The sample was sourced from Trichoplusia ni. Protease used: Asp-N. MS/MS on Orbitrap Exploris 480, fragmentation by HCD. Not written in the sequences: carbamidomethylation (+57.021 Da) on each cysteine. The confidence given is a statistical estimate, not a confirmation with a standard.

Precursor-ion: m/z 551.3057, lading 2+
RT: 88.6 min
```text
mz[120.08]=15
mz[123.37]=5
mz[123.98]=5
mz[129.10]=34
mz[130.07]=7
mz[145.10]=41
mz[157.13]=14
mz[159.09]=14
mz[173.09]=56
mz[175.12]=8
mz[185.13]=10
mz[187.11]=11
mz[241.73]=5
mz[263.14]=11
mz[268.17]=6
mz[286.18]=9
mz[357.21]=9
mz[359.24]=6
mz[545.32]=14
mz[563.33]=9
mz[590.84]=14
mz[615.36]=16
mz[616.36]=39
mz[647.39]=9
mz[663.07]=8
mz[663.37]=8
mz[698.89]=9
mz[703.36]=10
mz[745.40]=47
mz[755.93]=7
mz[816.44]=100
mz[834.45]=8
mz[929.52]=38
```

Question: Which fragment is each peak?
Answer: 359.24 y3 | 545.32 y4 | 616.36 y5 | 745.40 y6 | 816.44 y7 | 929.52 y8 | 173.09 b2 | 286.18 b3 | 357.21 b4 | 268.17 b3-H2O | 145.10 a2 | 157.13 int. AI-CO | 185.13 int. AI | 159.09 imm. W

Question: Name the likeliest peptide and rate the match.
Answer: TAIAEAWARL
Match confidence: 99%